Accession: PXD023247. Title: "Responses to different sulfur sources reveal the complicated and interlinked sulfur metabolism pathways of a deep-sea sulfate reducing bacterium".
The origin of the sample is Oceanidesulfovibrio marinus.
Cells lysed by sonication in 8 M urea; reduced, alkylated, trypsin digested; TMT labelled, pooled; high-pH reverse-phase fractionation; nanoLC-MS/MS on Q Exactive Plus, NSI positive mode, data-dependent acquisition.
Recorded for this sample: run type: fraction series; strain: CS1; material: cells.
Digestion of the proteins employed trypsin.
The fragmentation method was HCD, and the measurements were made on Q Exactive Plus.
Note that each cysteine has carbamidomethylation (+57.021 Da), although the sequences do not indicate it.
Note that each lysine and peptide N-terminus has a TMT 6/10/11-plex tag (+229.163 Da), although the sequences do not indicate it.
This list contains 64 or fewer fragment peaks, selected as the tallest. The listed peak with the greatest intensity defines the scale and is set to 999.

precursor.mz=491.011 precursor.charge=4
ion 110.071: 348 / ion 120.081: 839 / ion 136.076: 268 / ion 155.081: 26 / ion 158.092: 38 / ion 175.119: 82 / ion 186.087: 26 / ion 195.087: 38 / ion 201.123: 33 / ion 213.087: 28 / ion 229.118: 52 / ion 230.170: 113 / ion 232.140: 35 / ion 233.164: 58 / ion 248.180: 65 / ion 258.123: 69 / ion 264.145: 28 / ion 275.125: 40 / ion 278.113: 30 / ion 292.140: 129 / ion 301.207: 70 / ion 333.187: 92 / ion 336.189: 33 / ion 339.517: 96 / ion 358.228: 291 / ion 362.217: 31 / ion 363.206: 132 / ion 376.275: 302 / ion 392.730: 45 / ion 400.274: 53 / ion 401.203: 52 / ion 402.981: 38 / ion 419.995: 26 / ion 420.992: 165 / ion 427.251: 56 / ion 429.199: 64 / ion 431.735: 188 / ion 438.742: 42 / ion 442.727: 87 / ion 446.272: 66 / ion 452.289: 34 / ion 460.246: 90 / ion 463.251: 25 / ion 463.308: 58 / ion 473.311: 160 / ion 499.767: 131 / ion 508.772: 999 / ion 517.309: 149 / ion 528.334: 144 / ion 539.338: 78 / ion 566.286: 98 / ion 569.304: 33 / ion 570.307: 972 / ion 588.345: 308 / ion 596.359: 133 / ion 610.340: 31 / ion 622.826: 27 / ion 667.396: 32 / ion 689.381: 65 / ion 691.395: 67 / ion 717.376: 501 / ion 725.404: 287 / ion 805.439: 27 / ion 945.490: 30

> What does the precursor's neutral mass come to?
Taking the proton mass 1.00728 off the m/z and then multiplying by 4 gives 1960.015 Da.

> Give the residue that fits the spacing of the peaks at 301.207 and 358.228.
The residue mass of glycine (G) is 57.021, which matches the gap of 57.021.

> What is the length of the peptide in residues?
17 residues in total.

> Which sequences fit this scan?
AGPDFIDPGHHAAITGR
Confidence: 99%

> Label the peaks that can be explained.
Imm-H	110.071
Imm-F	120.081
int(GP)	155.081
y1-NH3	158.092
y1	175.119
int(GH)	195.087
int(ID-CO)	201.123
int(PD)	213.087
int(ID)	229.118
intact tag	230.170
y2	232.140
int(HH)	275.125
int(PGH)	292.140
b1	301.207
y3	333.187
y10+++	339.517
b2	358.228
y7++	363.206
int(PGHH)	429.199
y8++	431.735
y4	446.272
y9++	460.246
y10-H2O++	499.767
y10++	508.772
y5	517.309
y11++	566.286
b4	570.307
y6	588.345
y12++	622.826
a5	689.381
b5	717.376
y7	725.404
b7	945.490

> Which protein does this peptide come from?
Cobyrinate a,c-diamide synthase (cbiA, A0ABX6NFC0), residues 49 to 65.

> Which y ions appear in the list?
y1, y2, y3, y4, y5, y6, y7, y8, y9, y10, y11 and y12.

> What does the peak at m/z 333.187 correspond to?
Ion y3 is the peak at m/z 333.187: the last 3 residues (TGR), charge 1+.

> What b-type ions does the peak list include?
b1, b2, b4, b5 and b7.